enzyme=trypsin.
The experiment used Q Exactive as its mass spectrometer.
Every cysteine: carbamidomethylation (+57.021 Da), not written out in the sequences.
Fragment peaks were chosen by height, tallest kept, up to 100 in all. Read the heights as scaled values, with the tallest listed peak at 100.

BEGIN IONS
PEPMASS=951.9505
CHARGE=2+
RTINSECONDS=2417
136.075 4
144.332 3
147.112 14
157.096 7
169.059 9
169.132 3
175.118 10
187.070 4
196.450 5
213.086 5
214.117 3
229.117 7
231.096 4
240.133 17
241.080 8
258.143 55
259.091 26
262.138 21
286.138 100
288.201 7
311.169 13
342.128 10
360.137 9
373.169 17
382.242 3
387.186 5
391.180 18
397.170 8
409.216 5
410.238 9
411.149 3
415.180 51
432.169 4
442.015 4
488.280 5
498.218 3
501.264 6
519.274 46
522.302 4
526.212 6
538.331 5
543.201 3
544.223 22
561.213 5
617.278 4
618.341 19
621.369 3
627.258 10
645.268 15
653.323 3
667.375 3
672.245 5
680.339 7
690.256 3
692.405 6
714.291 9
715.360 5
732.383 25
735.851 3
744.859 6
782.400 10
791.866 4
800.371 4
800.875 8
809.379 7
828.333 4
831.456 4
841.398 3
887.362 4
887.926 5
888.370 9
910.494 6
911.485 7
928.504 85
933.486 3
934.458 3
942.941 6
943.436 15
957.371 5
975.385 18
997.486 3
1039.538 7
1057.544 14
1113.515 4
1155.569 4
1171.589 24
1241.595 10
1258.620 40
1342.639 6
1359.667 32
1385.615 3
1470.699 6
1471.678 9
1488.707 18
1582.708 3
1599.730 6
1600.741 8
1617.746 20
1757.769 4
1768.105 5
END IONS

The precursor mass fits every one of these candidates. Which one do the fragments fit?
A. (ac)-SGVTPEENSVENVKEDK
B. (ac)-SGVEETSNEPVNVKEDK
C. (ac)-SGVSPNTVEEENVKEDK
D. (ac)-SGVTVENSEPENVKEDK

B - (ac)-SGVEETSNEPVNVKEDK.

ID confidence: high, 99%
Explained peaks:
mz,ion
147.112,y(1)+
157.096,internal GV
169.059,b(2)-H2O+
187.070,b(2)+
213.086,internal ET-H2O
214.117,internal VN
229.117,internal VE
231.096,internal ET
241.080,internal EE-H2O
258.143,a(3)+
259.091,internal EE
262.138,y(2)+
286.138,b(3)+
311.169,internal PVN
342.128,internal EET-H2O
360.137,internal EET
373.169,y(3)-H2O+
387.186,a(4)+
391.180,y(3)+
397.170,b(4)-H2O+
410.238,internal PVNV
415.180,b(4)+
432.169,internal ETSN
501.264,y(4)-H2O+
519.274,y(4)+
526.212,b(5)-H2O+
538.331,internal PVNVK
544.223,b(5)+
617.278,a(6)+
618.341,y(5)+
627.258,b(6)-H2O+
645.268,b(6)+
667.375,internal PVNVKE
680.339,y(12)++
714.291,b(7)-H2O+
715.360,y(6)-NH3+
732.383,y(6)+
735.851,y(13)-H2O++
744.859,y(13)++
800.371,y(14)-H2O++
809.379,y(14)++
828.333,b(8)-H2O+
831.456,y(7)+
910.494,y(8)-H2O+
911.485,y(8)-NH3+
928.504,y(8)+
942.941,precursor-H2O++
943.436,precursor-NH3++
957.371,b(9)-H2O+
975.385,b(9)+
1039.538,y(9)-H2O+
1057.544,y(9)+
1171.589,y(10)+
1241.595,y(11)-NH3+
1258.620,y(11)+
1342.639,y(12)-NH3+
1359.667,y(12)+
1470.699,y(13)-H2O+
1471.678,y(13)-NH3+
1488.707,y(13)+
1599.730,y(14)-H2O+
1600.741,y(14)-H2O+ iso1
1617.746,y(14)+